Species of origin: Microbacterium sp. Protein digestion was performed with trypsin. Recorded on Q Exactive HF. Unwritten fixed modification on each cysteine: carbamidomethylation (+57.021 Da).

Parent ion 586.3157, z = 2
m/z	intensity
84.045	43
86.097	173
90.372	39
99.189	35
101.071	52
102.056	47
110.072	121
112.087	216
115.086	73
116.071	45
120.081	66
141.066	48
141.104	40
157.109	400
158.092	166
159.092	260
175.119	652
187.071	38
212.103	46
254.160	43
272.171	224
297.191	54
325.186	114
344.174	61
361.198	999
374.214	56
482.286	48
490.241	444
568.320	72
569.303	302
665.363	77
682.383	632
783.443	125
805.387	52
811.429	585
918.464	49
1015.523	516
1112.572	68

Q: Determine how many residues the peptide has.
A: 9 residues in total.

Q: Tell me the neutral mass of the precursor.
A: 1170.617 Da, found by subtracting 1.00728 from the m/z and multiplying the difference by 2.

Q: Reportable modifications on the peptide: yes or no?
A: Modifications to report: none.

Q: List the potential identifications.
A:
1) RPISIDEWR, 99%

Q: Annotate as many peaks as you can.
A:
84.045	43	immonium E-18
86.097	173	immonium L/I
90.372	39	unassigned
99.189	35	unassigned
101.071	52	unassigned
102.056	47	immonium E
110.072	121	unassigned
112.087	216	immonium R-17
115.086	73	unassigned
116.071	45	unassigned
120.081	66	unassigned
141.066	48	unassigned
141.104	40	unassigned
157.109	400	y1-18
158.092	166	y1-17
159.092	260	immonium W
175.119	652	y1
187.071	38	unassigned
212.103	46	unassigned
254.160	43	b2
272.171	224	unassigned
297.191	54	unassigned
325.186	114	unassigned
344.174	61	y2-17
361.198	999	y2
374.214	56	unassigned
482.286	48	unassigned
490.241	444	y3
568.320	72	unassigned
569.303	302	unassigned
665.363	77	b6-17
682.383	632	b6
783.443	125	unassigned
805.387	52	y6
811.429	585	b7
918.464	49	y7
1015.523	516	y8
1112.572	68	unassigned

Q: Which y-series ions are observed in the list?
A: y1, y2, y3, y6, y7 and y8.

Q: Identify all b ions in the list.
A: b2, b6 and b7.